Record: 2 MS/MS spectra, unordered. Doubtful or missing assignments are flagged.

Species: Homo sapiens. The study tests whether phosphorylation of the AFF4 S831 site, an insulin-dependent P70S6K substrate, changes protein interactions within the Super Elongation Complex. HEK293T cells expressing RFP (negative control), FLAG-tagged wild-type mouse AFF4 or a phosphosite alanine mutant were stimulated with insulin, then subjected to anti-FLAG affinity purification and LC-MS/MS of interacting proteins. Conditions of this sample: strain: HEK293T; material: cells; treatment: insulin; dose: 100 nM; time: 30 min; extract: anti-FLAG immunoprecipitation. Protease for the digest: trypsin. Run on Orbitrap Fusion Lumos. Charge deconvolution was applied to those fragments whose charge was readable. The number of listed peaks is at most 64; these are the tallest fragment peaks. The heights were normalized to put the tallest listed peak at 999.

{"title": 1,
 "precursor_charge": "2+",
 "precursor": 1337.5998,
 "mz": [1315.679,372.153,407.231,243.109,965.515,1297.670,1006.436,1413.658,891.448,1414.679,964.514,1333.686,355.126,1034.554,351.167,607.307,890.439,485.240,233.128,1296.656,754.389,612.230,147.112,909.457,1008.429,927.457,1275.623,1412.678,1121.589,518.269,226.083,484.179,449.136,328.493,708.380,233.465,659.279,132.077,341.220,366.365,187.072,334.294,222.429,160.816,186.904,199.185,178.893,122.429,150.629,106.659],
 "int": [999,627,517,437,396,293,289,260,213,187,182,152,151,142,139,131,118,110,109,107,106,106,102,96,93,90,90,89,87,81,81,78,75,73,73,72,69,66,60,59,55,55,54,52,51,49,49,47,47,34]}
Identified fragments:
y1 +K	147.112
y3 +PY	407.231
y5 +AE	607.307
y6 +F	754.389
y8 +PL	964.514
y12	1412.678
b2 +NQ	243.109
b3 +E	372.153
b4 +I	485.240
y4-H2O	518.269
b2-NH3	226.083
b3-NH3	355.126
int. PPSS(+79.97)PL	659.279
y8 isotope	965.515
Best candidate: NQEIQQGEDAFPPSS(+79.97)PLFAEPYK at M+2 - 0.70 / NQEIQQGEDAFPPS(+79.97)SPLFAEPYK at M+2 - 0.15
The peaks do not settle the modification site.

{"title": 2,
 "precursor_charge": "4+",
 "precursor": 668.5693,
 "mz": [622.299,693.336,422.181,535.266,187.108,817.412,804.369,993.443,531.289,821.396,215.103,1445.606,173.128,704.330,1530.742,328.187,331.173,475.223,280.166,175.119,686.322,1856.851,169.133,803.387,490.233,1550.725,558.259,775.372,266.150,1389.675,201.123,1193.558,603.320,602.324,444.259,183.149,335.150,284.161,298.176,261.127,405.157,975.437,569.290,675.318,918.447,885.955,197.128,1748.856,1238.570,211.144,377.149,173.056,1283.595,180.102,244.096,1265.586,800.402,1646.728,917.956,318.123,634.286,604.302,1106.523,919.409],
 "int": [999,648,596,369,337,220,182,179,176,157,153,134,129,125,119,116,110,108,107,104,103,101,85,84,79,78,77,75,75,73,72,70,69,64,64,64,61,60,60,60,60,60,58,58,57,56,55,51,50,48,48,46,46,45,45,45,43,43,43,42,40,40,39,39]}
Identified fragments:
y1 +R	175.119
y2 +C(+57.02)	335.150
y3 +S	422.181
y4 +I	535.266
y5 +S	622.299
y6 +A	693.336
y7 +Q	821.396
y9 +GD	993.443
y10 +L	1106.523
y11 +S	1193.558
y13 +PV	1389.675
b2 +DV	215.103
y2-NH3	318.123
y3-NH3	405.157
y6-H2O	675.318
y7-H2O	803.387
y7-NH3	804.369
y9-H2O	975.437
a2	187.108
int. PV-CO	169.133
int. GD	173.056
int. LS-CO	173.128
int. PL-CO	183.149
int. PV	197.128
int. LS	201.123
int. PL	211.144
int. PVS-H2O	266.150
int. PLS-H2O	280.166
int. PVS	284.161
int. PLS	298.176
int. M(+15.99)TQ	377.149
int. PVSLGD	569.290
Best candidate: DVVM(+15.99)TQT(+79.97)PLSLPVSLGDQASISC(+57.02)R at M+1 - 0.65 / DVVM(+15.99)T(+79.97)QTPLSLPVSLGDQASISC(+57.02)R at M+1 - 0.15 / DVVM(+15.99)TQTPLS(+79.97)LPVSLGDQASISC(+57.02)R at M+1 - 0.15
The peaks do not settle the modification site.